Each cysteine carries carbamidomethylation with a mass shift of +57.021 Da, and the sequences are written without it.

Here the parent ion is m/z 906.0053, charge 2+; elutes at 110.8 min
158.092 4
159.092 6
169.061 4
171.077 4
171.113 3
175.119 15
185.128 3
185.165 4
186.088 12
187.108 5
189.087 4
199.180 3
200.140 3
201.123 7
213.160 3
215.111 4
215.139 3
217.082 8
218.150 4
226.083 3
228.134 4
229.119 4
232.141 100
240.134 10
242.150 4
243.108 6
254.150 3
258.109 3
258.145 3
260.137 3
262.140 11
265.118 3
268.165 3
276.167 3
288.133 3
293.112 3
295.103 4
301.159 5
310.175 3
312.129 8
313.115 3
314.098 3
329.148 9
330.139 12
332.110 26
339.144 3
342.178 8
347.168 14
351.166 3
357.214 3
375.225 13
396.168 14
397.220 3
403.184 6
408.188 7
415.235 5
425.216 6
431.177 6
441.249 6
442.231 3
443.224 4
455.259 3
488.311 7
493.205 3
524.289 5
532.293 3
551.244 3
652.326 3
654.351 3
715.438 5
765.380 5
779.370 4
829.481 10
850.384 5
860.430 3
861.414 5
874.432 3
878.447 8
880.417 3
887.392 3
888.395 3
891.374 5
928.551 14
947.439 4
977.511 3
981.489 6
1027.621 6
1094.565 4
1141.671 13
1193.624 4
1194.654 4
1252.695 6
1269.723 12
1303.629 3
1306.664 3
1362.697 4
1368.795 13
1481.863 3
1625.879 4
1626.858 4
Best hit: GQGSIVQNVVNNLIIDK
Confidence: high
Modified residues: none
Calculated mass: 1809.9949 Da
Precursor error: +0.7 ppm
Share of listed intensity explained: 33%
Cleavages seen: 13 of 16
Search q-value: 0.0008
Precursor neutral mass: 1809.996 Da
Order taken from the database: G1-Q2, N12-L13, D16-K17
Interpreted peaks:
ion	m/z
a(2)+	158.092
b(2)-NH3+	169.061
b(2)+	186.088
a(3)+	215.111
b(3)-NH3+	226.083
internal-GSI-H2O	240.134
b(3)+	243.108
internal-GSI	258.145
y(2)+	262.140
b(4)-H2O+	312.129
b(4)-NH3+	313.115
b(4)+	330.139
internal-VQN	342.178
y(3)-H2O+	357.214
y(3)+	375.225
b(5)-H2O+	425.216
internal-VQNV	441.249
b(5)+	443.224
y(4)+	488.311
b(6)-H2O+	524.289
y(6)+	715.438
y(7)+	829.481
y(8)+	928.551
y(9)+	1027.621
y(10)+	1141.671
y(11)-NH3+	1252.695
y(11)+	1269.723
b(13)-NH3+	1306.664
y(12)+	1368.795
y(13)+	1481.863

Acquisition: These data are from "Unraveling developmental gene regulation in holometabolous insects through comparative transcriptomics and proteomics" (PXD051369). The material is from Bombyx mori. The protease used was trypsin. The measurements used Orbitrap Exploris 480 as the mass spectrometer and HCD for fragmentation.